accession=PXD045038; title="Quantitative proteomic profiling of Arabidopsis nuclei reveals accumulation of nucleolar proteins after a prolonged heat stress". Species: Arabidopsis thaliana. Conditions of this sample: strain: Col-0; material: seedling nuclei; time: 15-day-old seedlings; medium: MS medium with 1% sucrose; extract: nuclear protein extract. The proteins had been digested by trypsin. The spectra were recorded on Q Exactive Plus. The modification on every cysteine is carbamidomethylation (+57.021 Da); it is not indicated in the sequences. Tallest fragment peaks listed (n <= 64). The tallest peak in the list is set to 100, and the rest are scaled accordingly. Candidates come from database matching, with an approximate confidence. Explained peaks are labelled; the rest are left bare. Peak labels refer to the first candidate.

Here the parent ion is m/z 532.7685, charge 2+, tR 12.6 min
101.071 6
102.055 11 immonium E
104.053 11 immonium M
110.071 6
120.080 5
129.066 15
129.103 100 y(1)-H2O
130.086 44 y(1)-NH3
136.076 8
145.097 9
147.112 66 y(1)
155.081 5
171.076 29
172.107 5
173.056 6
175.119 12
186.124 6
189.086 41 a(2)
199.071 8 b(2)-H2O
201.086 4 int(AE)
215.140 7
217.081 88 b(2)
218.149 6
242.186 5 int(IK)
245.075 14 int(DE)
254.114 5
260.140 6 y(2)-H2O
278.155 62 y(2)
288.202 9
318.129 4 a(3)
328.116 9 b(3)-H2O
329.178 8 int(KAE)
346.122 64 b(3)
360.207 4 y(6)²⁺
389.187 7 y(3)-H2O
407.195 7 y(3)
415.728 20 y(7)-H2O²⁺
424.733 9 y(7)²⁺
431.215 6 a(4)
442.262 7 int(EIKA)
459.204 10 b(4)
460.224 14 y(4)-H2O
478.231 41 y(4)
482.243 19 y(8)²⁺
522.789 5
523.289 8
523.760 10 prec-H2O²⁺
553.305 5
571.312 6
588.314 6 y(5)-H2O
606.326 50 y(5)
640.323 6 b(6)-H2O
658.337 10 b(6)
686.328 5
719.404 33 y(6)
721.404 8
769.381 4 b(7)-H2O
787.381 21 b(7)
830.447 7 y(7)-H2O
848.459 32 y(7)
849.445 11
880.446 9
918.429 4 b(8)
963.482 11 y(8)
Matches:
- TDEIKAEMK (prob. 99%)
Mods: none
Calculated mass: 1063.5220 Da
Error: +0.5 ppm
Neutral mass: 1063.522 Da